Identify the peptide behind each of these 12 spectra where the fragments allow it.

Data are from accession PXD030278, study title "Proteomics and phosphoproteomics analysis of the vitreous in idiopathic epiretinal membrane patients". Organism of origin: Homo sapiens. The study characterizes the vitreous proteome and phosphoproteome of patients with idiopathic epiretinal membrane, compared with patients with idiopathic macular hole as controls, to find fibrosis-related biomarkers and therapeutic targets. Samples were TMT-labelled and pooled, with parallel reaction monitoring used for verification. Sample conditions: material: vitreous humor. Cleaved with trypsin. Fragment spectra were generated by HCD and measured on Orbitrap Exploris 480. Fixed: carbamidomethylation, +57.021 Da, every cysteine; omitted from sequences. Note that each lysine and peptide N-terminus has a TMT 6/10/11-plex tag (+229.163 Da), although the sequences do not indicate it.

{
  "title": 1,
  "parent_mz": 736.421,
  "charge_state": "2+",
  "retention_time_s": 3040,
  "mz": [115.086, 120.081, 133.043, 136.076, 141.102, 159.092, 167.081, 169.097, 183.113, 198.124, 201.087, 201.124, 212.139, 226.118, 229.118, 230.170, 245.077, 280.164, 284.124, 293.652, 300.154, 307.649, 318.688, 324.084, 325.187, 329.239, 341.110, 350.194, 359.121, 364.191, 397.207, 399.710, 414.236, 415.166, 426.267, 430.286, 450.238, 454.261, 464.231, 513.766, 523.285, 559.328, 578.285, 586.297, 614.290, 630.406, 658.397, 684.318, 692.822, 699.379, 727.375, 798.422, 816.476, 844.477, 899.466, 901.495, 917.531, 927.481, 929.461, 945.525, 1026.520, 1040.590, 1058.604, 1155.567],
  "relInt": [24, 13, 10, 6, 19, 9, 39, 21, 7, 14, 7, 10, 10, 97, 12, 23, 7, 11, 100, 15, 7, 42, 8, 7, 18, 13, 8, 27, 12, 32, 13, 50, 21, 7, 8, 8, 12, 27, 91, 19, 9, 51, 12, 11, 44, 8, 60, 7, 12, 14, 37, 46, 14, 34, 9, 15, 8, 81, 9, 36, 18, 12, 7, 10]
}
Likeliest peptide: VTEVWTLPQVA
Match probability: 99%
Source protein: Retinol-binding protein 3 (RBP3, P10745)
Species: Homo sapiens
Neutral mass: 1470.827 Da
Peptide ends: one end was not made by the enzyme
Fragment matches: 159.092 is imm. W | 230.170 is tag ion | 300.154 is y3-NH3 | 329.239 is b1 | 397.207 is y4-NH3 | 414.236 is y4 | 430.286 is b2 | 559.328 is b3 | 630.406 is a4 | 658.397 is b4 | 816.476 is a5 | 844.477 is b5 | 917.531 is a6 | 945.525 is b6 | 1040.590 is b7-H2O | 1058.604 is b7

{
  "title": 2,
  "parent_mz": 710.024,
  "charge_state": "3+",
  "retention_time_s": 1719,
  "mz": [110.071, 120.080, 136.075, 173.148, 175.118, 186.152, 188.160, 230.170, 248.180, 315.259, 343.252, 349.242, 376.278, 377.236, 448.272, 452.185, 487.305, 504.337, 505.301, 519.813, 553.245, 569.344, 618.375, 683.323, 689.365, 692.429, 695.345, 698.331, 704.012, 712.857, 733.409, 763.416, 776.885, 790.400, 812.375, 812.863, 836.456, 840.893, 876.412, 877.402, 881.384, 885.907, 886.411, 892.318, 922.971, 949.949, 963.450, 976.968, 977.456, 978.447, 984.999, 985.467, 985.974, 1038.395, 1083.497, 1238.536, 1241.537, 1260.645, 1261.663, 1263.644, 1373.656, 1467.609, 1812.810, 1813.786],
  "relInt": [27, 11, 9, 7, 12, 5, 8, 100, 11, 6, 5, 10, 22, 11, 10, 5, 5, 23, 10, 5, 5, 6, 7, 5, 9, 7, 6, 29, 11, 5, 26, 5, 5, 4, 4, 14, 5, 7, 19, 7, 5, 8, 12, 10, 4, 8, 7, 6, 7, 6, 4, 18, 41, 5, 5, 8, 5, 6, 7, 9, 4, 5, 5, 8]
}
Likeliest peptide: FAGIDGTSTYTSGDQK with a sodium ion in place of a proton (+21.982 Da) (unlocalised)
Match probability: 40%
Neutral mass: 2127.050 Da
Fragment matches: 120.080 is imm. F | 136.075 is imm. Y | 230.170 is tag ion | 349.242 is a1 | 376.278 is y1 | 377.236 is b1 | 448.272 is b2 | 487.305 is y2-NH3 | 504.337 is y2 | 505.301 is b3 | 618.375 is b4 | 698.331 is y11(2+) | 704.012 is prec-H2O(3+) | 733.409 is b5 | 812.375 is y13(2+) | 840.893 is y14(2+) | 876.412 is y15(2+)

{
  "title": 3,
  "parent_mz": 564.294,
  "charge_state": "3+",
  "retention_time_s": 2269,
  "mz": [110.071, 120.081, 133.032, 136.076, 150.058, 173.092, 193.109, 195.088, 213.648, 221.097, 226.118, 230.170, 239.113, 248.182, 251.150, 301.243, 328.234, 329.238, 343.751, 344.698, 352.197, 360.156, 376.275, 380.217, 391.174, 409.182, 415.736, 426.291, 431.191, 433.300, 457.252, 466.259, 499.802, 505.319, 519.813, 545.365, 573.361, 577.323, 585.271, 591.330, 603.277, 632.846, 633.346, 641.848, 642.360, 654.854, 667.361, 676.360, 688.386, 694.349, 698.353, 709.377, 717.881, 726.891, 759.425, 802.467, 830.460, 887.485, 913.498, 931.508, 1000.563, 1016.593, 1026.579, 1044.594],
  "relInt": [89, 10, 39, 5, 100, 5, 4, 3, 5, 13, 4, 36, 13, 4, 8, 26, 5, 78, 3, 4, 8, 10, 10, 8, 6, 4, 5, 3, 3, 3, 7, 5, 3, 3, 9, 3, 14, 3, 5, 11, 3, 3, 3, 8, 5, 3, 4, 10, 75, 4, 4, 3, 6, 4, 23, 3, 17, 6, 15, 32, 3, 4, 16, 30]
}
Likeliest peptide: VPFDAATLHTSTAM
Match probability: 99%
Neutral mass: 1689.860 Da
Peptide ends: one end was not made by the enzyme
Fragment matches: 110.071 is imm. H | 120.081 is imm. F | 150.058 is y1 | 173.092 is int AT | 221.097 is y2 | 230.170 is tag ion | 239.113 is int HT | 251.150 is int LH | 301.243 is a1 | 329.238 is b1 | 352.197 is int TLH | 360.156 is int PFD | 426.291 is b2 | 431.191 is int PFDA | 545.365 is a3 | 573.361 is b3 | 591.330 is b9(2+) | 603.277 is int PFDAAT | 632.846 is b10-H2O(2+) | 633.346 is b10-H2O(2+) 13C | 641.848 is b10(2+) | 676.360 is b11-H2O(2+) | 688.386 is b4 | 726.891 is b12-H2O(2+) | 759.425 is b5 | 802.467 is a6 | 830.460 is b6 | 913.498 is b7-H2O | 931.508 is b7 | 1016.593 is a8 | 1026.579 is b8-H2O | 1044.594 is b8

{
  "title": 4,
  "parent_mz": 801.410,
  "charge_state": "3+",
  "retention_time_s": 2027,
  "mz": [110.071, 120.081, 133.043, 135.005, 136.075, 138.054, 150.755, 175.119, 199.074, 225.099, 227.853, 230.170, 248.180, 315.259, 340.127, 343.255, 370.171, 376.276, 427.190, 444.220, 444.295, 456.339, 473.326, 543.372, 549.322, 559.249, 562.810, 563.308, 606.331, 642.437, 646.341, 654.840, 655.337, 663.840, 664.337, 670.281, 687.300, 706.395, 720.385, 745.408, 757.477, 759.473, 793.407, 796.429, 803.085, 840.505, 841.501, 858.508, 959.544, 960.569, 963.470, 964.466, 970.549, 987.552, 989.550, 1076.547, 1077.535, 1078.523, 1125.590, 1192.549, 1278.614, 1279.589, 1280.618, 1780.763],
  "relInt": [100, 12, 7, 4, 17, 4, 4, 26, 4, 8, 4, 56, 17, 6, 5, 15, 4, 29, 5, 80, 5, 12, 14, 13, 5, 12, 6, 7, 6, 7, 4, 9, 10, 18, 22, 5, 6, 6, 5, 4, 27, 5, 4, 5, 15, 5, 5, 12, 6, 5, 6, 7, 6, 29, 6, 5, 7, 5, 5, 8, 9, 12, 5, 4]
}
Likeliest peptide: LISVDTEHSN[Deamidated]IYLQN[Deamidated]GPDR
Match probability: 98%
Source protein: Ceruloplasmin (CP, P00450)
Species: Homo sapiens
Neutral mass: 2401.208 Da
Fragment matches: 110.071 is imm. H | 136.075 is imm. Y | 175.119 is y1 | 225.099 is int HS | 230.170 is tag ion | 315.259 is a1 | 340.127 is int HSN[Deamidated] | 343.255 is b1 | 370.171 is y3-NH3 | 427.190 is y4-NH3 | 444.220 is y4 | 456.339 is b2 | 543.372 is b3 | 559.249 is y5 | 562.810 is b8(2+) | 563.308 is b8(2+) 13C | 606.331 is b9(2+) | 642.437 is b4 | 654.840 is b10-H2O(2+) | 655.337 is b10-NH3(2+) | 663.840 is b10(2+) | 664.337 is b10(2+) 13C | 670.281 is y6-NH3 | 687.300 is y6 | 720.385 is b11(2+) | 757.477 is b5 | 793.407 is b12-NH3(2+) | 840.505 is b6-H2O | 858.508 is b6 | 963.470 is y8 | 964.466 is y8 13C | 987.552 is b7 | 1076.547 is y9 | 1278.614 is y11

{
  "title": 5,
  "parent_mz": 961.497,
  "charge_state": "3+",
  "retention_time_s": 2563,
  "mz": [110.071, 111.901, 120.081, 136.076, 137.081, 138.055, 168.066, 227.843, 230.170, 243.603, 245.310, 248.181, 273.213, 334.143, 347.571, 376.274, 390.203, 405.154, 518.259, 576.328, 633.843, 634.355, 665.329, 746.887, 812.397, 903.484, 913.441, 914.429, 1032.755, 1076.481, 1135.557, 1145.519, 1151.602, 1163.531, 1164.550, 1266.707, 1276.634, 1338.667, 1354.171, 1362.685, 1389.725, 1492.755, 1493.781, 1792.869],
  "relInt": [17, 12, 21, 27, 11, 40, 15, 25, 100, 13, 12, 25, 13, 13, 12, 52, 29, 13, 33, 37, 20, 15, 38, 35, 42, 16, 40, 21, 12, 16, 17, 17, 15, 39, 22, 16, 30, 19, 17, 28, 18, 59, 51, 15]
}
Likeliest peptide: CQFFTYSLLPEDCKEEK at M+1
Match probability: 99%
Source protein: Plasma kallikrein (KLKB1, P03952)
Species: Homo sapiens
Neutral mass: 2881.469 Da (M+1 peak)
Fragment matches: 120.081 is imm. F | 136.076 is imm. Y | 230.170 is tag ion | 376.274 is y1 | 390.203 is b1 | 518.259 is b2 | 576.328 is y5(2+) | 633.843 is y6(2+) | 634.355 is y3 | 665.329 is b3 | 746.887 is y8(2+) | 812.397 is b4 | 903.484 is y11(2+) | 913.441 is b5 | 1145.519 is b7-H2O | 1163.531 is b7 | 1276.634 is b8 | 1389.725 is b9 | 1492.755 is y8

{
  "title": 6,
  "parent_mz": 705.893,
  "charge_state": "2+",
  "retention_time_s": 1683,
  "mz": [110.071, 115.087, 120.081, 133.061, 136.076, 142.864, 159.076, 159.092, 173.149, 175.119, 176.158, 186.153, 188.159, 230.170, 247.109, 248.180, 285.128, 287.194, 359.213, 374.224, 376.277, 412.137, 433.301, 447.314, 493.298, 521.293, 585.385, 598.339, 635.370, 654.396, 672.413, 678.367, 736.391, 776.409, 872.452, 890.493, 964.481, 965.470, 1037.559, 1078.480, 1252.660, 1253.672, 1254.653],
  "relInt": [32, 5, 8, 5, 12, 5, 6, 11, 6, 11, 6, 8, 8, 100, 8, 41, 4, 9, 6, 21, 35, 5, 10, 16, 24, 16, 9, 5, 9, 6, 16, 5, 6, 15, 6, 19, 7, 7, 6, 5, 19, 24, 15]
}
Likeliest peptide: GSFPW[Dioxidation]QAK
Match probability: 85%
Neutral mass: 1409.771 Da
Fragment matches: 120.081 is imm. F | 159.092 is imm. W | 230.170 is tag ion | 287.194 is b1 | 374.224 is b2 | 376.277 is y1 | 447.314 is y2 | 493.298 is a3 | 521.293 is b3 | 776.409 is y4-NH3 | 890.493 is y5 | 964.481 is b6 | 1037.559 is y6

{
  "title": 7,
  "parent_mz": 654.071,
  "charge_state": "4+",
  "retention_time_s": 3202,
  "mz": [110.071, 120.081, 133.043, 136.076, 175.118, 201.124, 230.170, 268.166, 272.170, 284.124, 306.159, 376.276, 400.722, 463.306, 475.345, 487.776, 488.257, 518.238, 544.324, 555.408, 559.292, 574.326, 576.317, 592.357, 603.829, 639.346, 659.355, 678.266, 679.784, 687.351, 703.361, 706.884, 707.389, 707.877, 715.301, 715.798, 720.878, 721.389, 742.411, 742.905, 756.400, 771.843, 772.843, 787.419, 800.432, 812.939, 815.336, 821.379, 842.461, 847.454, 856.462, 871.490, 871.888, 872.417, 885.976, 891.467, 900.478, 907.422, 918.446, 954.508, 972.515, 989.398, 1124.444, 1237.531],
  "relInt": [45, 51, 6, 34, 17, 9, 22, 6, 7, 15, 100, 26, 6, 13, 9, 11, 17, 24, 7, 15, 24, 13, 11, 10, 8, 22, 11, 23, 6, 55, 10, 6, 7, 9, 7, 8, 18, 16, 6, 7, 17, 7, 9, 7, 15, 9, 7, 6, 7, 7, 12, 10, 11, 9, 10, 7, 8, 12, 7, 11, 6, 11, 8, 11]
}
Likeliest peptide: not identified
Neutral mass: 2612.255 Da

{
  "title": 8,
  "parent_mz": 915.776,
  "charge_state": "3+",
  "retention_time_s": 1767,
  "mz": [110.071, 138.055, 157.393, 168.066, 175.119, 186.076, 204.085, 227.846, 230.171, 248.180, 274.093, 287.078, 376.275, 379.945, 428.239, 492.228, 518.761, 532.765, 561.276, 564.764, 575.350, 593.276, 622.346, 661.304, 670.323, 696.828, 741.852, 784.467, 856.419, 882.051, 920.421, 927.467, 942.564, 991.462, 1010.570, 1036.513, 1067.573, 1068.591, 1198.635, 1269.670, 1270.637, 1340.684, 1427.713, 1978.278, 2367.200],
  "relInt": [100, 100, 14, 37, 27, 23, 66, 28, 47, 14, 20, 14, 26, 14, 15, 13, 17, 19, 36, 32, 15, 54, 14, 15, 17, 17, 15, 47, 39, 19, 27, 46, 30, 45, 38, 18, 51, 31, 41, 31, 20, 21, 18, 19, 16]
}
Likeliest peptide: M[Oxidation]DGLEEAHGMSAAMGPEPVVQSVR at M+2
Match probability: 99%
Source protein: Inter-alpha-trypsin inhibitor heavy chain H5 (ITIH5, Q86UX2)
Species: Homo sapiens
Neutral mass: 2744.306 Da (M+2 peak)
Fragment matches: 110.071 is imm. H | 175.119 is y1 | 230.171 is tag ion | 492.228 is b2 | 564.764 is b8(2+) | 593.276 is b9(2+) | 784.467 is y7 | 856.419 is b6-CH4SO | 920.421 is b6 | 927.467 is b7-CH4SO | 991.462 is b7 | 1010.570 is y9 | 1067.573 is y10 | 1198.635 is y11 | 1269.670 is y12 | 1340.684 is y13 | 1427.713 is y14

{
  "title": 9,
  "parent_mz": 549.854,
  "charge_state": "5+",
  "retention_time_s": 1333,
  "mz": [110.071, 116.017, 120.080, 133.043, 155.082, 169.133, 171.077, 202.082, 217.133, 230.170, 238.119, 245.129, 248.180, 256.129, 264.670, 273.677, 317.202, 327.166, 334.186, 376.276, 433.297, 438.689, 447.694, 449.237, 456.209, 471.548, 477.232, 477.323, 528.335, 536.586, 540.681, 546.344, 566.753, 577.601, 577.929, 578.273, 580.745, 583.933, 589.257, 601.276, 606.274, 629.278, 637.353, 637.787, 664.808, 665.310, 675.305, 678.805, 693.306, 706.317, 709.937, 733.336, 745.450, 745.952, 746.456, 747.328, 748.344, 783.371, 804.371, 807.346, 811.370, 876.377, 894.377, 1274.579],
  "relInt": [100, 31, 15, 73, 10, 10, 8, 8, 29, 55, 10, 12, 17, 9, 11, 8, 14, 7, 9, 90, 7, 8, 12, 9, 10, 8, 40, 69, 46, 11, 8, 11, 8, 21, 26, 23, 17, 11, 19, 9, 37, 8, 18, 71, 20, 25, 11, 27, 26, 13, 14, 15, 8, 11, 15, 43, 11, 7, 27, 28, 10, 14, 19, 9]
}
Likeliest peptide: SCESNSPFPVHPGTAECCTK, carrying a sodium ion in place of a proton (+21.982 Da) at an undetermined site
Match probability: 90%
Source protein: Vitamin D-binding protein (GC, P02774)
Species: Homo sapiens
Neutral mass: 2744.234 Da
Fragment matches: 110.071 is imm. H | 120.080 is imm. F | 133.043 is imm. C(cam) | 155.082 is int PG | 202.082 is int SN | 217.133 is int PF-CO | 230.170 is tag ion | 238.119 is int PGT-H2O | 245.129 is int PF | 256.129 is int PGT | 317.202 is b1 | 327.166 is int PGTA | 334.186 is int PVH | 376.276 is y1 | 449.237 is a2 | 477.232 is b2 | 477.323 is y2 | 536.586 is y12(3+) | 580.745 is y8-NH3(2+) | 589.257 is y8(2+) | 606.274 is b3 | 629.278 is y9-NH3(2+) | 637.353 is y3 | 637.787 is y9(2+) | 665.310 is a4 | 693.306 is b4 | 706.317 is y10(2+) | 804.371 is y12(2+) | 807.346 is b5 | 876.377 is b6-H2O | 894.377 is b6

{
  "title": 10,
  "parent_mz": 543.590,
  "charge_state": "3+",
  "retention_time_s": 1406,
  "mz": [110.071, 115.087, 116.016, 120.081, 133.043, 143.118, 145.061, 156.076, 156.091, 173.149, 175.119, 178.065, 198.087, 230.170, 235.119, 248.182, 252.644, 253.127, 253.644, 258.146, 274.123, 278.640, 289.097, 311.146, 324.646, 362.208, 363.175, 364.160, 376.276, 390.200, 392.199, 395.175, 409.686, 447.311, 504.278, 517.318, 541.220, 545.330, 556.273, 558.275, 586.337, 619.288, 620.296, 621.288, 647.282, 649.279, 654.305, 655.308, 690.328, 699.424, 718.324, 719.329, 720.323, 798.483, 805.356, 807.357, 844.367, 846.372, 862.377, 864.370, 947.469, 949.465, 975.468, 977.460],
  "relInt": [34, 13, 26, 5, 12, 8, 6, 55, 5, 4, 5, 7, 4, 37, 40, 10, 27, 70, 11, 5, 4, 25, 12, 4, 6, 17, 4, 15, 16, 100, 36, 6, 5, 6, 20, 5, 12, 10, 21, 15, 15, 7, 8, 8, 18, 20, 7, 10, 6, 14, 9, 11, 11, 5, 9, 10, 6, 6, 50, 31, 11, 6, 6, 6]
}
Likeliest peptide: CPCASGLLCQPH
Match probability: 99%
Source protein: Dickkopf-related protein 3 (DKK3, Q9UBP4)
Species: Homo sapiens
Neutral mass: 1627.748 Da
Peptide ends: one end was not made by the enzyme
Fragment matches: 110.071 is imm. H | 133.043 is imm. C(cam) | 145.061 is int SG | 156.076 is y1 | 230.170 is tag ion | 235.119 is y2-H2O | 253.127 is y2 | 258.146 is int SGL | 274.123 is int LC | 289.097 is int CQ | 362.208 is a1 | 363.175 is y3-H2O | 364.160 is y3-NH3 | 390.200 is b1 | 541.220 is y4 | 619.288 is a3 | 620.296 is y11(2+) | 647.282 is b3 | 654.305 is y5 | 690.328 is a4 | 718.324 is b4 | 805.356 is b5 | 844.367 is b6-H2O | 862.377 is b6 | 947.469 is a7 | 975.468 is b7

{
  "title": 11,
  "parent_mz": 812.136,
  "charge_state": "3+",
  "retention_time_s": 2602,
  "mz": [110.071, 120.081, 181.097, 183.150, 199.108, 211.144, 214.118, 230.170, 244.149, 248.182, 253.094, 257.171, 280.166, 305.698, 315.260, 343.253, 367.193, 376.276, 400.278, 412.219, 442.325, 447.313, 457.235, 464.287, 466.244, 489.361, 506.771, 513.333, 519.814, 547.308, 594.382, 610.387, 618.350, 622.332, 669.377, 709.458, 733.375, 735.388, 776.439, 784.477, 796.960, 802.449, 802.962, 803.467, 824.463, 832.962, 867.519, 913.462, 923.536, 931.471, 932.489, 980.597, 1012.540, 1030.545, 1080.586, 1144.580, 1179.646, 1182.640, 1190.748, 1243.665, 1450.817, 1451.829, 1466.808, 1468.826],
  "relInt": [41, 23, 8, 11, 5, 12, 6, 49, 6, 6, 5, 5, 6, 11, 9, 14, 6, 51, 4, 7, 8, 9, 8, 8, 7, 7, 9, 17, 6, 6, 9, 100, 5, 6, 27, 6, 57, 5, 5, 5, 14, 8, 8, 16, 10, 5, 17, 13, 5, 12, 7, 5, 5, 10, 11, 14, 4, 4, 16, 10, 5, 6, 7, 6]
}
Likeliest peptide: GIM[Oxidation]ADPTVNVPLLGTVPHK at M+1
Match probability: 99%
Source protein: Wnt inhibitory factor 1 (WIF1, Q9Y5W5)
Species: Homo sapiens
Neutral mass: 2433.386 Da (M+1 peak)
Fragment matches: 110.071 is imm. H | 181.097 is int PT-H2O | 183.150 is int PL-CO | 199.108 is int PT | 211.144 is int PL | 214.118 is int VN | 230.170 is tag ion | 257.171 is y2(2+) | 305.698 is y3(2+) | 376.276 is y1 | 400.278 is b2 | 412.219 is int PTVN | 513.333 is y2 | 547.308 is b3 | 610.387 is y3 | 618.350 is b4 | 669.377 is b5-CH4SO | 709.458 is y4 | 733.375 is b5 | 867.519 is y6 | 913.462 is b7-H2O | 931.471 is b7 | 980.597 is y7 | 1012.540 is b8-H2O | 1030.545 is b8 | 1080.586 is b9-CH4SO | 1144.580 is b9 | 1190.748 is y9 | 1243.665 is b10

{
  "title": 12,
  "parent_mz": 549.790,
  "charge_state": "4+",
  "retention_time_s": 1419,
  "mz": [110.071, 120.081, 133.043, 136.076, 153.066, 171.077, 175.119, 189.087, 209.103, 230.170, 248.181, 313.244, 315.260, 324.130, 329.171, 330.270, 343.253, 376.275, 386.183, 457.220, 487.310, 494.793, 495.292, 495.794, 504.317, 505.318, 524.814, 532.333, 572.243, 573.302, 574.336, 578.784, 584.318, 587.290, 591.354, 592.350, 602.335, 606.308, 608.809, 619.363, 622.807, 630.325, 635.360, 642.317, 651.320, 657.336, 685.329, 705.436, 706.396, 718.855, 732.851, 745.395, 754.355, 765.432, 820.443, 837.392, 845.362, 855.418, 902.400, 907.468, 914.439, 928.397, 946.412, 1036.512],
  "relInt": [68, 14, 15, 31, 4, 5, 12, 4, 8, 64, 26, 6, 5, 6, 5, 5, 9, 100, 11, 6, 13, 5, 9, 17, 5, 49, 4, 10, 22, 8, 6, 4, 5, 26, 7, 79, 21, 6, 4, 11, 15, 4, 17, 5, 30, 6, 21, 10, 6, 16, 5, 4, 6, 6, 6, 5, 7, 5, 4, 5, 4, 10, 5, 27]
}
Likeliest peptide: LYEANSEHAGYLNEK
Match probability: 99%
Source protein: SPARC-like protein 1 (SPARCL1, Q14515)
Species: Homo sapiens
Neutral mass: 2195.131 Da
Peptide ends: one end was not made by the enzyme
Fragment matches: 110.071 is imm. H | 136.076 is imm. Y | 209.103 is int HA | 230.170 is tag ion | 315.260 is a1 | 343.253 is b1 | 376.275 is y1 | 487.310 is y2-H2O | 505.318 is y2 | 587.290 is b8(2+) | 602.335 is y3-NH3 | 619.363 is y3 | 622.807 is b9(2+) | 635.360 is b3 | 642.317 is b10-H2O(2+) | 651.320 is b10(2+) | 706.396 is b4 | 732.851 is b11(2+) | 820.443 is b5 | 907.468 is b6 | 1036.512 is b7